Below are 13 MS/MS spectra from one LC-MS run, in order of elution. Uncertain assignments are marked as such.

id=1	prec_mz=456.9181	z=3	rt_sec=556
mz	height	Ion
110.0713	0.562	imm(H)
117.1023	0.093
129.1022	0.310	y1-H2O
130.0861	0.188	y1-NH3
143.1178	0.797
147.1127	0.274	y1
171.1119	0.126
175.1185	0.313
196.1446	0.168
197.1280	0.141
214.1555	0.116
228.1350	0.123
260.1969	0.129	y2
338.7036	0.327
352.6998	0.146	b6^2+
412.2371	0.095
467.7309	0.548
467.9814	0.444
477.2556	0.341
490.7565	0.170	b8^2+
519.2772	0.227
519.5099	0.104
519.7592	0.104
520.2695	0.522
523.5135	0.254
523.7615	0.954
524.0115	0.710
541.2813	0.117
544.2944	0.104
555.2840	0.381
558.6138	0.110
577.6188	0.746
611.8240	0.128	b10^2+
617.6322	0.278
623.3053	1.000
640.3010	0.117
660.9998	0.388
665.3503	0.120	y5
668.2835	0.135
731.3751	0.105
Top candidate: ARKNPHFEELK - fairly confident
Source protein: Transcription termination factor Rho (rho, B2UQ10)
Position in protein: 367-377

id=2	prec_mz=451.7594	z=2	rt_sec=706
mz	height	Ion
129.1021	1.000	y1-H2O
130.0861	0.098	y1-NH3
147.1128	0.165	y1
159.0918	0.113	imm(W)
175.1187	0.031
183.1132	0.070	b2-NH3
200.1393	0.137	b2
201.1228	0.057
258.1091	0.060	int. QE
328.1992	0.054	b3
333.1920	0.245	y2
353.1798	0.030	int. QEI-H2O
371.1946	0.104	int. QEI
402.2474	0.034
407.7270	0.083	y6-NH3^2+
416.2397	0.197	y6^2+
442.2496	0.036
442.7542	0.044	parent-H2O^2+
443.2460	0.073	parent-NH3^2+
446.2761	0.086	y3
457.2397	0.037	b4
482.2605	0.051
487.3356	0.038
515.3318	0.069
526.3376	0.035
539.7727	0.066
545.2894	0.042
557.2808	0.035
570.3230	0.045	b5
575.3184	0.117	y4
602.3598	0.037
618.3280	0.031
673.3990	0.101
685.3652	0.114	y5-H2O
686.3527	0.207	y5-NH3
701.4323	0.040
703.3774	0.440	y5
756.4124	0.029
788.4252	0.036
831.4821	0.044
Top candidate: AKQEIWK - tentative; AKQELWK - tentative
Mass alone cannot separate the I and L versions.

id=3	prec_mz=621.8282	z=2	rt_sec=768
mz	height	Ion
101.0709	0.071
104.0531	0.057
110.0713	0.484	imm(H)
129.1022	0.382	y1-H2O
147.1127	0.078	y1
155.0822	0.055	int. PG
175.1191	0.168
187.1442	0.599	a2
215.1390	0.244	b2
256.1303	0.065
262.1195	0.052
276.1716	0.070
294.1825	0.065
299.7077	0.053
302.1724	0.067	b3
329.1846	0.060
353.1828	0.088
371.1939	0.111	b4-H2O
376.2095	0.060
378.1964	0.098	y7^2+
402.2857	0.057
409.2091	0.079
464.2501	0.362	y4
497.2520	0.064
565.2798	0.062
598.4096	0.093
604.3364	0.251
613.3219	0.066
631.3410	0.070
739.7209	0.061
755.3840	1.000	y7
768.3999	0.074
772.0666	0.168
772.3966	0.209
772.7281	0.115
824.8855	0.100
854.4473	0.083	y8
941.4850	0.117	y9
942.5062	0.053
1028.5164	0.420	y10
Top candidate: TLSSVPGHPGYK - confident
Source protein: Two component regulator propeller domain protein (Amuc_0371, B2UN98)
Position in protein: 468-479

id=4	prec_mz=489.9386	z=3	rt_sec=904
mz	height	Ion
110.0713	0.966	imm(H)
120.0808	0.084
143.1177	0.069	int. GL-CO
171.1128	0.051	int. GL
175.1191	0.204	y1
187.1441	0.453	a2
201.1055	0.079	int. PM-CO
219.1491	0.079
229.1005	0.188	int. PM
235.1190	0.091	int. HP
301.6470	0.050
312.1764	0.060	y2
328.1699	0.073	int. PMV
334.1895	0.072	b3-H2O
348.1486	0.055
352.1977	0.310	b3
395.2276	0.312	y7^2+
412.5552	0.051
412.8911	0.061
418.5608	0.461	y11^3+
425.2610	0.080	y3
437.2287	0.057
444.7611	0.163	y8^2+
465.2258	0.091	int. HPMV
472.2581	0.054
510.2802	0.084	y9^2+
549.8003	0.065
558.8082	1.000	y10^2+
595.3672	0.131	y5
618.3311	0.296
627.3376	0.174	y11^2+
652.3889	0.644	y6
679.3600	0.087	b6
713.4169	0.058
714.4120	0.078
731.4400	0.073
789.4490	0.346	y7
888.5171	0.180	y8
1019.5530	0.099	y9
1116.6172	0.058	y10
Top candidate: TLHPMVHGGLLHR - confident
Source protein: Bifunctional purine biosynthesis protein PurH (purH, B2URE6)
Position in protein: 66-78

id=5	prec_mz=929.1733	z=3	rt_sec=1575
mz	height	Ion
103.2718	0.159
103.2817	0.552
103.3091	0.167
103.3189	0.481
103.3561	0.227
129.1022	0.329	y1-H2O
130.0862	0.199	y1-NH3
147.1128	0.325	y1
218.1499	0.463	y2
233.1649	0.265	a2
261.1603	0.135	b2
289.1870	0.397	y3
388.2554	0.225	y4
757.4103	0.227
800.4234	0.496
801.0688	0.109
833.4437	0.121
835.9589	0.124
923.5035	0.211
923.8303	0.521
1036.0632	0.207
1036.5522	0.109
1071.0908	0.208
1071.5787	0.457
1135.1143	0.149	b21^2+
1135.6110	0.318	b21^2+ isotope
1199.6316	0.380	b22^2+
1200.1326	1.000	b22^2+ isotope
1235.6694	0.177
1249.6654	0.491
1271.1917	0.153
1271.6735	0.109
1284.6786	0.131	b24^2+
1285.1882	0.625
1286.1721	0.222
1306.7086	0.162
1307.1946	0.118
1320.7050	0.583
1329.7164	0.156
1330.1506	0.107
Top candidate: FIANLQAARAKREAEELSAAQEVAAK - fairly confident
Source protein: Large ribosomal subunit protein bL9 (rplI, B2URE5)
Position in protein: 49-74

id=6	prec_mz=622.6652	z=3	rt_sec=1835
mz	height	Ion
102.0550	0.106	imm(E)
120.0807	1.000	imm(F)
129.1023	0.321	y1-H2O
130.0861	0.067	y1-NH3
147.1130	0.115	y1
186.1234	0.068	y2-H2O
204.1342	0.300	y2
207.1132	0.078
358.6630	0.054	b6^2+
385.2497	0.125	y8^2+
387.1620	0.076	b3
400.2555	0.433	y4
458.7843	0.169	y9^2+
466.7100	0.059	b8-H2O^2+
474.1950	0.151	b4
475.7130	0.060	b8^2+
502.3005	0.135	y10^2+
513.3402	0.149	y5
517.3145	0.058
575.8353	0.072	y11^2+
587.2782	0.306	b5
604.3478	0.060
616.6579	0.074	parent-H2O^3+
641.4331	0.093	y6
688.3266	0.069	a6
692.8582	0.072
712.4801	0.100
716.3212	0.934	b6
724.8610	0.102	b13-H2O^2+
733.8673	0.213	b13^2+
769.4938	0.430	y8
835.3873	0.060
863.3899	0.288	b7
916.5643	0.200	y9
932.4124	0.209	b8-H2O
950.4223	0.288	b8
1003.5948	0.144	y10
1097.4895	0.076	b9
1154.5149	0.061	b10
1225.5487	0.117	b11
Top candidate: RDDSLEFSFGAKLPVGK - confident
Source protein: Beta-hexosaminidase Amuc_2136 (Amuc_2136, B2UPR7)
Position in protein: 665-681

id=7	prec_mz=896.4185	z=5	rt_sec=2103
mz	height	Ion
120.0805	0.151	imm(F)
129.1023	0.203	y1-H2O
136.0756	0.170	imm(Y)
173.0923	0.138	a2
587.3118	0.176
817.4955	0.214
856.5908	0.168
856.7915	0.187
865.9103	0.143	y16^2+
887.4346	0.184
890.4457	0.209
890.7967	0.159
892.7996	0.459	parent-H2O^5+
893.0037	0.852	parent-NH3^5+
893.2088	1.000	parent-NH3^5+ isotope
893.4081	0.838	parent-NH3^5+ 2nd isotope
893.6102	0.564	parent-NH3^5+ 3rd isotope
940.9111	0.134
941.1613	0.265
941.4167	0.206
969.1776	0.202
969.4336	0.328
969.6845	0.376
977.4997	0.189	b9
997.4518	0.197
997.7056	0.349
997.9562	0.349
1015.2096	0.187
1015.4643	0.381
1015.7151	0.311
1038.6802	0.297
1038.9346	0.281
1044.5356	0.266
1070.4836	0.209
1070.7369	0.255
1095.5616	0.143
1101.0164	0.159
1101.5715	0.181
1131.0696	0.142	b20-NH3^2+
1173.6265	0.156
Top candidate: EAGYALIKMPSGEIRRFNEDCYCTIGQVGNTQHMNEMSGK - tentative

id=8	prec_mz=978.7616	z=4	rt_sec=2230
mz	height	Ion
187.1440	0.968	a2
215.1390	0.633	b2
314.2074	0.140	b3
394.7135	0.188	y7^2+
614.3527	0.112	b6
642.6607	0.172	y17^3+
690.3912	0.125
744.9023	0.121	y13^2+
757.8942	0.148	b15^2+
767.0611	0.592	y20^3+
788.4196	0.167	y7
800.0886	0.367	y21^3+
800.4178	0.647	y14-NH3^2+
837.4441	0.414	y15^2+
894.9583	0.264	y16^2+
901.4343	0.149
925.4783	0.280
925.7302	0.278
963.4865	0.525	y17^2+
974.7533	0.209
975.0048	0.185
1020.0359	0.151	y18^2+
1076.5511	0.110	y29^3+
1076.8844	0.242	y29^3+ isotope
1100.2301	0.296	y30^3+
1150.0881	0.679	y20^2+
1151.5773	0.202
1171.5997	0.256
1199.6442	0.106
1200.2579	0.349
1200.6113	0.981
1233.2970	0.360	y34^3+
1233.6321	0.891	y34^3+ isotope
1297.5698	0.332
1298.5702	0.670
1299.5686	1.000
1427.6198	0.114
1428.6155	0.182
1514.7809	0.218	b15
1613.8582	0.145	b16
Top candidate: TIVSNVAGTTRDAIDVPYLHDGQPYVLIDTAGMRPR - fairly confident
Source protein: GTPase Der (der, B2UMV5)
Position in protein: 215-250

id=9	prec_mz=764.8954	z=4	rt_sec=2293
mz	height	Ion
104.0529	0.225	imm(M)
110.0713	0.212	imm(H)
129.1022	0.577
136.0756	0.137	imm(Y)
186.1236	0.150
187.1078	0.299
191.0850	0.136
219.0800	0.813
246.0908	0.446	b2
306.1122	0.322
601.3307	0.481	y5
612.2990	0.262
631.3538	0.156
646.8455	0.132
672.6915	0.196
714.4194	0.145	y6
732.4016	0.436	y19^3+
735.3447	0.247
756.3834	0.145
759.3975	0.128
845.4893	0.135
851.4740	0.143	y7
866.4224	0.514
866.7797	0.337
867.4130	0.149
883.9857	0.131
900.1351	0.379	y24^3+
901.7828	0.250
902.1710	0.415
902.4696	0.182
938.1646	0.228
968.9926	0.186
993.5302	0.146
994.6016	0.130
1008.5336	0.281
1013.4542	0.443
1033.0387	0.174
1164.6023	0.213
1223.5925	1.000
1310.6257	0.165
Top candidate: MNLTTDDADGKIRLDQYLAAHLPELSR - fairly confident
Source protein: Pseudouridine synthase (Amuc_0008, B2UL66)
Position in protein: 1-27

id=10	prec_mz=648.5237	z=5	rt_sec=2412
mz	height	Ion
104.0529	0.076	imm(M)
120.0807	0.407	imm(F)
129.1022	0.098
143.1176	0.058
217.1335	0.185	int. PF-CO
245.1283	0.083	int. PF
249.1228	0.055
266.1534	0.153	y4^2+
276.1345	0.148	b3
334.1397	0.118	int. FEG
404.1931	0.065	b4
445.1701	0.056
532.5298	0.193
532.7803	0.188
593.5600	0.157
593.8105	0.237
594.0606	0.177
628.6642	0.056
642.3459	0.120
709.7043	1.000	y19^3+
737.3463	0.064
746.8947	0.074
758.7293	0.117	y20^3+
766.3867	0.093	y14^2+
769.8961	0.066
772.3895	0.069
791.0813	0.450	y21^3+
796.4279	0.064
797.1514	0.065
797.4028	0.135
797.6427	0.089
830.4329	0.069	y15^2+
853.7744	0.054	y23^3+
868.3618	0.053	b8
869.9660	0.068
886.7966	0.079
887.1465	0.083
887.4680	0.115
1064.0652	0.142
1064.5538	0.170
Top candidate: AGFQFEGMPFPEQLKKVQAAMAEGDERAR - fairly confident
Source protein: ROK family protein (Amuc_0590, B2UPF0)
Position in protein: 349-377

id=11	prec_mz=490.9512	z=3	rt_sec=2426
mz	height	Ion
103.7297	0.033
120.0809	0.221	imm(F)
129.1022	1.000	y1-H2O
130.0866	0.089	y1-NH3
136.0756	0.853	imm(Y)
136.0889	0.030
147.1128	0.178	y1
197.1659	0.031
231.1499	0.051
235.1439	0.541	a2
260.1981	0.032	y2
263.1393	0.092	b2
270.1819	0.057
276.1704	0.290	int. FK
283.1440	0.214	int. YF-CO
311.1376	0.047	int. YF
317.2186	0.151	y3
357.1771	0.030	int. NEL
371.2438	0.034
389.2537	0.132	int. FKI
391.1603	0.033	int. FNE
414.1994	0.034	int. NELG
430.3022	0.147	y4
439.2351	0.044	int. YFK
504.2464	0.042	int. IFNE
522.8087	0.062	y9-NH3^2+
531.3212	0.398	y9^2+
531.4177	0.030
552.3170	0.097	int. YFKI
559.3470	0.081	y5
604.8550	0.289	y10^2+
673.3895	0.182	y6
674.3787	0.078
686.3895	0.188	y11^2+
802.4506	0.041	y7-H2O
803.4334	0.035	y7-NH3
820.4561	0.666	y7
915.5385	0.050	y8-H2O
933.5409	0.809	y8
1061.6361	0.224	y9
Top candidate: VYFKIFNELGIK - confident
Source protein: Alpha-1,2-fucosyltransferase (Amuc_2087, B2UPL8)
Position in protein: 70-81

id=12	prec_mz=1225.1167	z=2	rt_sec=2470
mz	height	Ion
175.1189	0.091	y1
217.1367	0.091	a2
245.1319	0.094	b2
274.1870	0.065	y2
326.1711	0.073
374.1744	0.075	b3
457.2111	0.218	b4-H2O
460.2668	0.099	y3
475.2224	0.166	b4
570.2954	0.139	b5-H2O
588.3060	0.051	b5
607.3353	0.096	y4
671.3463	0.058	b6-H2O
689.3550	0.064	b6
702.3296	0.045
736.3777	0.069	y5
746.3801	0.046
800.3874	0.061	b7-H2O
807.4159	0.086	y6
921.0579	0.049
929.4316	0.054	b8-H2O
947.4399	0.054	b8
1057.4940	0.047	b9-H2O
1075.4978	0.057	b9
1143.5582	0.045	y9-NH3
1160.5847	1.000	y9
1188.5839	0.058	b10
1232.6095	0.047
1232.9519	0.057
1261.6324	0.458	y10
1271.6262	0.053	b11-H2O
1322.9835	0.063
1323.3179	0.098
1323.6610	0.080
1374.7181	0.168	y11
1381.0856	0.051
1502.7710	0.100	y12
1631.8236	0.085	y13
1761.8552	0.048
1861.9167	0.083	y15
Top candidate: MIETITEEQLTPQQAEFWVR - fairly confident
Source protein: Tetratricopeptide repeat protein (Amuc_1443, B2UKZ2)
Position in protein: 1-20

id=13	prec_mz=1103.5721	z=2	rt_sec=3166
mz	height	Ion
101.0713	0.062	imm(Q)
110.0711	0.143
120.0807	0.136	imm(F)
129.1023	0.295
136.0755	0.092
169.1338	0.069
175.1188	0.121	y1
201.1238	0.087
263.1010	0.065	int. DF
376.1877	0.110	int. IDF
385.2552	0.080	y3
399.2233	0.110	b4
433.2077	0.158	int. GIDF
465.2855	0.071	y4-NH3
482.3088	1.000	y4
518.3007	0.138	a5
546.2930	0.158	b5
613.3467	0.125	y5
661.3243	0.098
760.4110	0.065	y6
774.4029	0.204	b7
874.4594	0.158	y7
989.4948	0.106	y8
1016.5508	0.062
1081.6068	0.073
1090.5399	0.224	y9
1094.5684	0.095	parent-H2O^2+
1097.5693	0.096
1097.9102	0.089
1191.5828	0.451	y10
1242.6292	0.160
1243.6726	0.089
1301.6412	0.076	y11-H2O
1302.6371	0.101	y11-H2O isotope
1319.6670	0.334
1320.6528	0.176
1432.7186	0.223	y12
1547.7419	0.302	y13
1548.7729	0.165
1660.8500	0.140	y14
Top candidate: LGIDFLDLQTTDNFMPPLR - confident
Source protein: DUF58 domain-containing protein (Amuc_1780, B2UMP2)
Position in protein: 266-284

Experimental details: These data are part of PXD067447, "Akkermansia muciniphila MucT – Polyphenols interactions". Taxonomy: Akkermansia muciniphila ATCC BAA-835. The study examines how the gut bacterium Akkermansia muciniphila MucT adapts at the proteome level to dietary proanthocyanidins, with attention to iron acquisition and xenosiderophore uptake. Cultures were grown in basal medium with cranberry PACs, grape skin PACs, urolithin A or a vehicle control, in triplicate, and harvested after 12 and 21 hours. Experimental condition: strain: MucT (ATCC BAA-835); material: cells; medium: basal medium; treatment: vehicle control; time: 12 h. Proteins were proteolysed with trypsin. The fragmentation method was HCD, and the measurements were made on Orbitrap Exploris 480.